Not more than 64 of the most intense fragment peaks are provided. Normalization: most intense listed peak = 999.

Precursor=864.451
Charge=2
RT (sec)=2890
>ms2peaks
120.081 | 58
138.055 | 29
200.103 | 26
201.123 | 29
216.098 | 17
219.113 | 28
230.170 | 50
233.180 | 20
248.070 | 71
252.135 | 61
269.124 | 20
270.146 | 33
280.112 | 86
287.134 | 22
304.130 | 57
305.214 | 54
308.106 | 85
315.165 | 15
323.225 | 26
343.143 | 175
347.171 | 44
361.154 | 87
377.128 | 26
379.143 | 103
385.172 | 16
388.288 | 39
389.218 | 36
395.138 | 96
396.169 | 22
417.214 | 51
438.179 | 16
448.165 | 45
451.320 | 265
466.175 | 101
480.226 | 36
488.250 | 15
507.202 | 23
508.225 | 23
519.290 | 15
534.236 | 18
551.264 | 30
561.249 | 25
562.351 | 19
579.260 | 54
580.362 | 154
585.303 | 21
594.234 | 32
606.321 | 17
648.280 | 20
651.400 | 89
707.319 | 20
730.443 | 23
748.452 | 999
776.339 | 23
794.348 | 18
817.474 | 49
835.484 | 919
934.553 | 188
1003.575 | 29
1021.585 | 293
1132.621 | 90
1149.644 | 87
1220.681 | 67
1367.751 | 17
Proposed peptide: LSC[+57.0215]FAQSVSPAEK[+304.2071] (near certain, 99%)
Formula: C69[13C]7H123N17[15N]2O24S
Calculated monoisotopic mass: 1726.8885 Da
Bond coverage: 11 of 12
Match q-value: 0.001
Protein's organism: Rattus norvegicus
Measured neutral mass: 1726.887 Da
Residues the ladder does not order: L1-S2
Peak identities: 451.320 is y1+ | 580.362 is y2+ | 651.400 is y3+ | 748.452 is y4+ | 835.484 is y5+ | 934.553 is y6+ | 1021.585 is y7+ | 1149.644 is y8+ | 1220.681 is y9+ | 1367.751 is y10+ | 201.123 is b2+ | 361.154 is b3+ | 508.225 is b4+ | 579.260 is b5+ | 707.319 is b6+ | 794.348 is b7+ | 562.351 is y2-H2O+ | 730.443 is y4-H2O+ | 817.474 is y5-H2O+ | 1003.575 is y7-H2O+ | 1132.621 is y8-NH3+ | 343.143 is b3-H2O+ | 561.249 is b5-H2O+ | 776.339 is b7-H2O+ | 480.226 is a4+ | 551.264 is a5+ | 200.103 is internal AQ | 216.098 is internal QS | 219.113 is internal FA | 248.070 is internal SC[+57.0215] | 269.124 is internal AQS-H2O | 280.112 is internal C[+57.0215]F-CO | 287.134 is internal AQS | 308.106 is internal C[+57.0215]F | 315.165 is internal QSV | 347.171 is internal FAQ | 377.128 is internal SC[+57.0215]F-H2O | 379.143 is internal C[+57.0215]FA | 385.172 is internal SPAE | 395.138 is internal SC[+57.0215]F | 466.175 is internal SC[+57.0215]FA | 507.202 is internal C[+57.0215]FAQ | 120.081 is immonium F | 305.214 is intact tag

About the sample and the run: Sample origin: Rattus norvegicus. Sample details: material: hippocampus; time: aged (70 weeks old at start); tmt mix: ethanol gavage and water gavage rats; fraction: 22. For digestion, trypsin was used. Note that the instrument was Q Exactive HF.